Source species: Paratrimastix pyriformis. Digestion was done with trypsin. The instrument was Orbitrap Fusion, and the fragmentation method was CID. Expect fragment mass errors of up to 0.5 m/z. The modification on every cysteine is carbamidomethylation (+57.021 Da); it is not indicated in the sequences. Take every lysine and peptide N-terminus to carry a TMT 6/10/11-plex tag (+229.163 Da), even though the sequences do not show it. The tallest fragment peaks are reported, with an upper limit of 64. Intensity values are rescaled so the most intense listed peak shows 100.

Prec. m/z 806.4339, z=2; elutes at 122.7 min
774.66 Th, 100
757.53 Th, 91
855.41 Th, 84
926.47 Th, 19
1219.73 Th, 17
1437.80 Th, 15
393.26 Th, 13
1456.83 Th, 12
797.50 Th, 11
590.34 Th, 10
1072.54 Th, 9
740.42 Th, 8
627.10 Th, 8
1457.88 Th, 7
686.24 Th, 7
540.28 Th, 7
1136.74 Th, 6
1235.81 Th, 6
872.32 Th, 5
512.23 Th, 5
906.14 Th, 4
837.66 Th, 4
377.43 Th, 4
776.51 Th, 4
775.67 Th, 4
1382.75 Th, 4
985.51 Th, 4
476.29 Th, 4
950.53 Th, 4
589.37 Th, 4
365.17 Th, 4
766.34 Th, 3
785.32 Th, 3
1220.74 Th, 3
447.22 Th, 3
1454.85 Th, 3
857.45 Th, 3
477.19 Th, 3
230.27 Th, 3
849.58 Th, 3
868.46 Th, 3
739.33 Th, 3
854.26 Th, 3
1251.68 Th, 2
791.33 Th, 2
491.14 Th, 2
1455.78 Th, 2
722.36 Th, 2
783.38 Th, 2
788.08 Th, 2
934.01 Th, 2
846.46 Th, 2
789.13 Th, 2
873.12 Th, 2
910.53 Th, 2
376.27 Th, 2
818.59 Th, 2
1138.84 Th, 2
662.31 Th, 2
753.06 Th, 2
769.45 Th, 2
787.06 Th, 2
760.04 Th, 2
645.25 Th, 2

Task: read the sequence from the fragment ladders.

The precursor at m/z 806.4339 with charge 2+ has a neutral mass of 1610.853 Da.

y series, C-terminal end first, starting from the mass of water plus a proton (19.018):
y ion 377.43: +358.41 = an open gap
y ion 476.29: +98.86 = V
y ion 589.37: +113.08 = L/I
y ion 686.24: +96.87 = P
y ion 757.53: +71.29 = A
y ion 872.32: +114.79 = D
y ion 985.51: +113.19 = L/I
y ion 1072.54: +87.03 = S
y ion 1219.73: +147.19 = F
Step from the last y ion to MH+: 392.13 = Y with the terminal +229.16

From a start of one proton (1.007), the b ions read from the N-terminal end:
b1 393.26: +392.25 = Y with the terminal +229.16
b2 540.28: +147.02 = F
b4 740.42: +200.14 = possibly A + E, or L/I + S, or T + V
b5 855.41: +114.99 = D
b6 926.47: +71.06 = A
b8 1136.74: +210.27 = possibly L/I + P
b9 1235.81: +99.07 = V
b11 1437.80: +201.99 = possibly A + M, or D + S, or T + T
From: last b ion; to: whole peptide (MH+ - H2O); difference: 156.05 = R

Putting the steps together: YFSLDAPLV<gap 201.99>R. This is not a full sequence. Mass does not tell L from I, so L stands for either.

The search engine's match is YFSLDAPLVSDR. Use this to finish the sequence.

Gap 201.99 -> SD (202.059)
The peptide's calculated mass is 1610.851 Da.

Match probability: 99%
Ions assigned: y3 (377.43), y4 (476.29), y5 (589.37), y6 (686.24), y7 (757.53), y8 (872.32), y9 (985.51), y10 (1072.54), y11 (1219.73), b1 (393.26), b2 (540.28), b4 (740.42), b5 (855.41), b6 (926.47), b8 (1136.74), b9 (1235.81), b11 (1437.80), y7-H2O (739.33), b4-H2O (722.36), a1 (365.17), a2 (512.23), precursor-H2O++ (797.50), y11 iso1 (1220.74)